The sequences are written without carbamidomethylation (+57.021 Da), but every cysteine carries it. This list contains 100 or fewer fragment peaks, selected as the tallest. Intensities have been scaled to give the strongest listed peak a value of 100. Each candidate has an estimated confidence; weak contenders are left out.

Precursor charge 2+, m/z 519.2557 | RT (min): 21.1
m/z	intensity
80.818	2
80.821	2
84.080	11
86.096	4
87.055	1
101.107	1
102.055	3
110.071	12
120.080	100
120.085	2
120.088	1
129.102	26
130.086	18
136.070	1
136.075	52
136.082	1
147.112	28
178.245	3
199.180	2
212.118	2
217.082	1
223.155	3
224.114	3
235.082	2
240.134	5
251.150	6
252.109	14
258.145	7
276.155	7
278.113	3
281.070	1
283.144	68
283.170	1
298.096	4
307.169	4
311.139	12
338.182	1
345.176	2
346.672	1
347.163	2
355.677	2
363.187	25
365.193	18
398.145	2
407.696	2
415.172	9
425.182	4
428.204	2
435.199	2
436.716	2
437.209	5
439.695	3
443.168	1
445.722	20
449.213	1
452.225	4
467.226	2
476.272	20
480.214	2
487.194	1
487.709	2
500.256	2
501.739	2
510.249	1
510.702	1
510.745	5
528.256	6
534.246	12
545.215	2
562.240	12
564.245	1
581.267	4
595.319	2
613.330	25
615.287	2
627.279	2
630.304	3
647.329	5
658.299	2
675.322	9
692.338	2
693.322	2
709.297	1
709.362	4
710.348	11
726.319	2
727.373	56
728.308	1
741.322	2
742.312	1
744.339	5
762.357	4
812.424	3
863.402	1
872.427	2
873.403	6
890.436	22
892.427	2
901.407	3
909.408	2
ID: FYNHISEK, 99%
Mods: none
Mass error: -0.9 ppm
Bonds covered: 7 of 7
Peaks accounted for:
147.112	y1
276.155	y2
363.187	y3
476.272	y4
613.330	y5
307.169	y5^2
727.373	y6
890.436	y7
445.722	y7^2
311.139	b2
425.182	b3
562.240	b4
675.322	b5
762.357	b6
129.102	y1-H2O
130.086	y1-NH3
258.145	y2-H2O
345.176	y3-H2O
595.319	y5-H2O
709.362	y6-H2O
710.348	y6-NH3
355.677	y6-NH3^2
872.427	y7-H2O
436.716	y7-H2O^2
437.209	y7-NH3^2
545.215	b4-NH3
658.299	b5-NH3
744.339	b6-H2O
283.144	a2
534.246	a4
647.329	a5
510.249	precursor-H2O^2
510.745	precursor-NH3^2
217.082	int(SE)
223.155	int(HI-CO)
224.114	int(NH-CO)
251.150	int(HI)
252.109	int(NH)
278.113	int(YN)
338.182	int(HIS)
365.193	int(NHI)
415.172	int(YNH)
452.225	int(NHIS)
467.226	int(HISE)
528.256	int(YNHI)
84.080	K-NH3 immonium
86.096	L/I immonium
87.055	N immonium
101.107	K immonium
102.055	E immonium
110.071	H immonium
120.080	F immonium
136.075	Y immonium

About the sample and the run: The sample comes from Prevotella intermedia ATCC 25611 = DSM 20706. Sample details: strain: ATCC 25611. The digest was prepared with trypsin. Spectra were acquired by HCD fragmentation; the instrument was Orbitrap Fusion Lumos.